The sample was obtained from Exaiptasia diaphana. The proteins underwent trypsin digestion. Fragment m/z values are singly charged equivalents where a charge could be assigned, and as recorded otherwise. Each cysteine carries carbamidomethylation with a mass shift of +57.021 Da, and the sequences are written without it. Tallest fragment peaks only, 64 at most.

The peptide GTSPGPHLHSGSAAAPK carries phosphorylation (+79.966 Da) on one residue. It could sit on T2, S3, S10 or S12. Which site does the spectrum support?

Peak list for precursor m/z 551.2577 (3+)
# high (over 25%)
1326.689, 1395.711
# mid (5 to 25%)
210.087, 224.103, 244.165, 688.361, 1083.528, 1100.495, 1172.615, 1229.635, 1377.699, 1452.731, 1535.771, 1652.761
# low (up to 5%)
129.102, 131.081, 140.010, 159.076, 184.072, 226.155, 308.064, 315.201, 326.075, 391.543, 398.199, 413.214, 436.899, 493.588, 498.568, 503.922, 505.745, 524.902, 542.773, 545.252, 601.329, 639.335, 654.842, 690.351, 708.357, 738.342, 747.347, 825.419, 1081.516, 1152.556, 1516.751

When tested against b2 at 159.076 and y15²⁺ at 747.347, the placement at S3 holds and the placement at T2 does not. Localization to S3 is in line with y12 at 1172.615, y13 at 1229.635 and y14 at 1326.689; localization to S10 is not. Localization to S3 is in line with y12 at 1172.615, y13 at 1229.635 and y14 at 1326.689; localization to S12 is not. The modification resides on S3; written in full, GTS[Phospho]PGPHLHSGSAAAPK.

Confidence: very high, 99%
Peak labels: {"244.165": "y2", "315.201": "y3", "601.329": "y7", "688.361": "y8", "825.419": "y9", "413.214": "y9²⁺", "1172.615": "y12", "1229.635": "y13", "1326.689": "y14", "747.347": "y15²⁺", "498.568": "y15³⁺", "159.076": "b2", "326.075": "b3", "129.102": "y1-H2O", "226.155": "y2-H2O", "654.842": "y14-H2O²⁺", "1395.711": "y15-H3PO4", "738.342": "y15-H2O²⁺", "308.064": "b3-H2O", "505.745": "b11-H3PO4²⁺", "131.081": "a2", "545.252": "prec-H2O³⁺", "639.335": "internal PGPHLH"}